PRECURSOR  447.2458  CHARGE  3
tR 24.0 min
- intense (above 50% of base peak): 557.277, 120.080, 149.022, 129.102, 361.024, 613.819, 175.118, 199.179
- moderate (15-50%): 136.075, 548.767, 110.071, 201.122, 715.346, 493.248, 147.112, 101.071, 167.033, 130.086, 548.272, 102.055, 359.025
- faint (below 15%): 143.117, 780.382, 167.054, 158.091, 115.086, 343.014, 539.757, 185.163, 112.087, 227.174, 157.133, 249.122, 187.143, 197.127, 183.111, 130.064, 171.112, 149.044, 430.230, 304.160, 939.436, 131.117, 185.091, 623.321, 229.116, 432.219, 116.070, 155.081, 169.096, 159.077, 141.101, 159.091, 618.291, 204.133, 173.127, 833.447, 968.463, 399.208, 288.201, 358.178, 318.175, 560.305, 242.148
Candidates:
1. LLQNRPWQER (prob. 99%)
Modified residues: none
Elemental formula: C59H94N20O16
Error: -0.1 ppm
Share of listed intensity explained: 40%
Bonds covered: 8 of 9
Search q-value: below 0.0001
Protein match: Peptidase M50 domain-containing protein (PTTT1_LOCUS22572, A0A8J9S511)
Position in protein: 248-257
Interpreted peaks:
y8++ 557.277
y9++ 613.819
y1 175.118
a2 199.179
y8-NH3++ 548.767
y5 715.346
y7++ 493.248
Q immonium 101.071
y8-H2O++ 548.272
E immonium 102.055
y1-NH3 158.091
R-NH3 immonium 112.087
b2 227.174
y2 304.160
y3 432.219
W immonium 159.091
y4 618.291
y7-NH3 968.463
int. QNR 399.208
y5++ 358.178

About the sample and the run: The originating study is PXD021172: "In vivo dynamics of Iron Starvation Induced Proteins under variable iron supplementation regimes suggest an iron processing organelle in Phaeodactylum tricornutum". The sample was taken from Phaeodactylum tricornutum. The sample: material: cells. Protease used: trypsin. Spectra were acquired on Q Exactive Plus.